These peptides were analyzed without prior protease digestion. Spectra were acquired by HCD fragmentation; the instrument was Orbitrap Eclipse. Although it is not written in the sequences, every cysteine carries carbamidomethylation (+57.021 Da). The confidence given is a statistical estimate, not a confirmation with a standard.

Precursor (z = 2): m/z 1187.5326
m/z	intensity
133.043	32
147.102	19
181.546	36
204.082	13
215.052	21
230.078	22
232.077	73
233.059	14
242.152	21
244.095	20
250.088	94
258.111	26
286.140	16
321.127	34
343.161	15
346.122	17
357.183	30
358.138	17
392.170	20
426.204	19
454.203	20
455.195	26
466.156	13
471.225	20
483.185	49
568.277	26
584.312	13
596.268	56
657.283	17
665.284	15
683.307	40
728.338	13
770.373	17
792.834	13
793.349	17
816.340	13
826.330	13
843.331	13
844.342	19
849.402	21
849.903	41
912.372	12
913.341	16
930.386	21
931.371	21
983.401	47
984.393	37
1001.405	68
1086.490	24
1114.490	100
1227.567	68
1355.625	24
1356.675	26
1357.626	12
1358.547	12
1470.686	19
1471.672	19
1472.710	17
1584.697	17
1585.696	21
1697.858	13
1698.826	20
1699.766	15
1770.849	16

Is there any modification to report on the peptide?
No.

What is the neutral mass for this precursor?
2373.051 Da = 2 × (m/z − 1.00728).

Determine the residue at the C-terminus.
The residue is alanine (A).

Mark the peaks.
1114.490 (b10); 250.088 (y2); 232.077 (y2-H2O); 1227.567 (b11); 1001.405 (b9); 596.268 (b5); 483.185 (b4); 983.401 (b9-H2O); 849.903 (b15^2+ isotope); 683.307 (b6); 984.393 (b9-NH3); 321.127 (y3); 133.043 (Imm-C(cam)); 357.183 (internal LQD); 1356.675 (y13-NH3); 258.111 (internal ADA); 1355.625 (b12); 1086.490 (y20-NH3^2+); 230.078 (internal DN); 849.402 (b15^2+); 242.152 (internal LQ); 1585.696 (b14 isotope); 244.095 (internal QD); 471.225 (internal LQDN); 1470.686 (b13); 346.122 (b3); 358.138 (internal QDN); 1584.697 (b14); 913.341 (b8-NH3); 665.284 (b6-H2O); 466.156 (b4-NH3); 843.331 (b7)

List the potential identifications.
NACHLSCSALLQDNIADAVACA
ID confidence: very high, 99%
Other contenders: none in contention